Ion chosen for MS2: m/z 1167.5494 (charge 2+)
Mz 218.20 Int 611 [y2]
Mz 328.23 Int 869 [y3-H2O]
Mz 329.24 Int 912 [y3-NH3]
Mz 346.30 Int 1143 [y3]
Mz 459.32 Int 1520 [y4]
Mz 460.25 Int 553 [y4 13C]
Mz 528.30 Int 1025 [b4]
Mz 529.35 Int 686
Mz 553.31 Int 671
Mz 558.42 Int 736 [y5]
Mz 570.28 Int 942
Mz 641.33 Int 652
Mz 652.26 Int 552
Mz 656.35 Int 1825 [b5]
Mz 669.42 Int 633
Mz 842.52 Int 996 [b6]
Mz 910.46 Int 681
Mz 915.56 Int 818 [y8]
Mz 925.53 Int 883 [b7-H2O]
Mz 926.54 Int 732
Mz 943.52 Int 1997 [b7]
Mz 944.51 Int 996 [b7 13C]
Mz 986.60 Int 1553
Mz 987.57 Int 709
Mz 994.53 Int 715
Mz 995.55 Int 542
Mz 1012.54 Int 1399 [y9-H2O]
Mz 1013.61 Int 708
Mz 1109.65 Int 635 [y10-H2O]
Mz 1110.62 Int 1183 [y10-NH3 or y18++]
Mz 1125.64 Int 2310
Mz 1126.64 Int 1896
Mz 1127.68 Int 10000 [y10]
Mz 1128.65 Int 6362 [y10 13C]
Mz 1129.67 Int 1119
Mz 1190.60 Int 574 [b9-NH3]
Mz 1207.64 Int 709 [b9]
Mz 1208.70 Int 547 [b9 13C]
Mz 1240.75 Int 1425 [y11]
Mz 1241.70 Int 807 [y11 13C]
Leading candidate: NYLHQWTC[Trioxidation]LPDQNDVIQAK (highly likely)
Elemental formula: C101H152N28O34S; Mass error: +4.1 ppm; Explained intensity: 72%; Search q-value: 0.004; Source protein: Nebulin (NEB, P20929); Taxon: Homo sapiens; Neutral mass: 2333.084 Da; Order not fixed by the main ion series: N1-H4, P10-D11, Q12-D14, A18-K19

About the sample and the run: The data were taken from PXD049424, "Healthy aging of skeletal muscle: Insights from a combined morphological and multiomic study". organism=Homo sapiens. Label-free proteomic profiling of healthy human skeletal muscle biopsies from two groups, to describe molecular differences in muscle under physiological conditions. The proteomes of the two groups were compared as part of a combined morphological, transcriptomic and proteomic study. The sample: material: skeletal muscle biopsy; clinical group: healthy (no neuromuscular disorder); extract: whole tissue protein lysate, tryptic digest. The peptides result from digestion with trypsin. Recorded with HCD fragmentation (instrument: Orbitrap Fusion Lumos). The fragment scans are low resolution (about ±0.5 m/z).